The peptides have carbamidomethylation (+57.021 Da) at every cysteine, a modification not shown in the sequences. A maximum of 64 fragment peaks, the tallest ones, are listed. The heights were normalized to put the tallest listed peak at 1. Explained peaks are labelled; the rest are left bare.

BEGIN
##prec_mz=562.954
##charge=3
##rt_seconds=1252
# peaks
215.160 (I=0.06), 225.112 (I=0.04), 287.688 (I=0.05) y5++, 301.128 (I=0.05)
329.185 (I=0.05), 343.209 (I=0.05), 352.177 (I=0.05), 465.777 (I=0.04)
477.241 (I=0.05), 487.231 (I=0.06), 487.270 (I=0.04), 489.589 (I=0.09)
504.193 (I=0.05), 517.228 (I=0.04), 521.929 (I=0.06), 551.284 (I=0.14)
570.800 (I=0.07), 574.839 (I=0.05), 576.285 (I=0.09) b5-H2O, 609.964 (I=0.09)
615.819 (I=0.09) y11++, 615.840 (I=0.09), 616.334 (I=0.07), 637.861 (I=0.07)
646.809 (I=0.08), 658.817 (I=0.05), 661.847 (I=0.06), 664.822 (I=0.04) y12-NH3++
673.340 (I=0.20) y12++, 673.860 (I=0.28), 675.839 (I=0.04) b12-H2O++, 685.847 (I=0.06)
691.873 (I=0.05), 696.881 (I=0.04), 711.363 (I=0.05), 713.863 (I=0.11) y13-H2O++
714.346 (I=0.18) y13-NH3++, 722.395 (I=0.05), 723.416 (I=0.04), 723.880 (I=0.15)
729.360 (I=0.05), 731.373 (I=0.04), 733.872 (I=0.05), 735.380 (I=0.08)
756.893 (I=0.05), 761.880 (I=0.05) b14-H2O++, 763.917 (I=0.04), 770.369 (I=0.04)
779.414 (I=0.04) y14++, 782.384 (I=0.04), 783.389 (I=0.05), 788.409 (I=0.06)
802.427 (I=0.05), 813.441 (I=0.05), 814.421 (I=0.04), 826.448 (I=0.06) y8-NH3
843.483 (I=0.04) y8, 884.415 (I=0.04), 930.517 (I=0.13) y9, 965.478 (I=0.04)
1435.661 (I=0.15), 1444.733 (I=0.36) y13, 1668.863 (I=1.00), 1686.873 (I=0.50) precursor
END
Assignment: EIVDHYSGPDRVTAK (secure, 99%)
Modifications: none
Elemental formula: C73H115N21O25
Theoretical neutral mass: 1685.8373 Da
Matched intensity: 33%
Cleavages seen: 7 of 14
Observed mass: 1685.840 Da
Residues the ladder does not order: H5-Y6, G8-D10, R11-K15

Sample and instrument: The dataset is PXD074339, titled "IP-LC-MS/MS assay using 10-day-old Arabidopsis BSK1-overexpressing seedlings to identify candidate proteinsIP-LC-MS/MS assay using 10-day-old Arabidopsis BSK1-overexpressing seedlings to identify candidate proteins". The sample was sourced from Arabidopsis thaliana. Seedling proteins extracted in sucrose/Tris buffer, anti-GFP magnetic bead immunoprecipitation, DTT reduction, iodoacetamide alkylation, trypsin digestion; Easy-nLC 1200 coupled to timsTOF Pro LC-MS/MS. Conditions of this sample: material: seedlings; time: 10 days; extract: anti-GFP immunoprecipitation. The protein sample was treated with trypsin for digestion. Instrument: timsTOF Pro (fragmentation by CID).